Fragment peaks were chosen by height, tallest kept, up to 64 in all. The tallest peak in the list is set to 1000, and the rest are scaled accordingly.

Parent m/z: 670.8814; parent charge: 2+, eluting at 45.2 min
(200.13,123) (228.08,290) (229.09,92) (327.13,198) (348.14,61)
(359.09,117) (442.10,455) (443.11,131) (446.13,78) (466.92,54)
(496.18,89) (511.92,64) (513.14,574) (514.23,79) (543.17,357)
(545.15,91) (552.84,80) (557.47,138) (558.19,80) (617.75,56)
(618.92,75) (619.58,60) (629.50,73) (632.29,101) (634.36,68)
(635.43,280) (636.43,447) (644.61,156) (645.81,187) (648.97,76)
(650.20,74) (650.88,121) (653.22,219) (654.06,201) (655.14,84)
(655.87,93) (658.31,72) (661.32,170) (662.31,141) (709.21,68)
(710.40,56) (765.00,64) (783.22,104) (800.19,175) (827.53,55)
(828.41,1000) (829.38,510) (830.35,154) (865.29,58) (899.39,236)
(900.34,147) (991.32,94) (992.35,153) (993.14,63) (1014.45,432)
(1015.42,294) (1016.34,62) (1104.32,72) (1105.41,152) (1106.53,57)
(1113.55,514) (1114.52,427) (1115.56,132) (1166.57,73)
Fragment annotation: 359.09 is y3 +ALR; 545.15 is y5 +SV; 632.29 is y6 +S; 828.41 is y8 +PV; 899.39 is y9 +A; 1014.45 is y10 +D; 1113.55 is y11 +V; 557.47 is y11(2+); 228.08 is b2 +[+57.0215]-VA; 327.13 is b3 +V; 442.10 is b4 +D; 513.14 is b5 +A; 709.21 is b7 +PV; 496.18 is b5-NH3; 865.29 is b9-H2O; 200.13 is a2; 443.11 is b4 iso1; 514.23 is b5 iso1; 829.38 is y8 iso1; 900.34 is y9 iso1; 1015.42 is y10 iso1; 1114.52 is y11 iso1
Peptide call: [+57.0215]-VAVDAPVSSVALR
Confidence: 65%
Alternative assignments: anything else (35%)
Neutral mass: 1339.748 Da

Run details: Sample conditions: material: liver. Protein digestion was performed with trypsin. The method of fragmentation was CID. The fragment scans are low resolution (about ±0.5 m/z).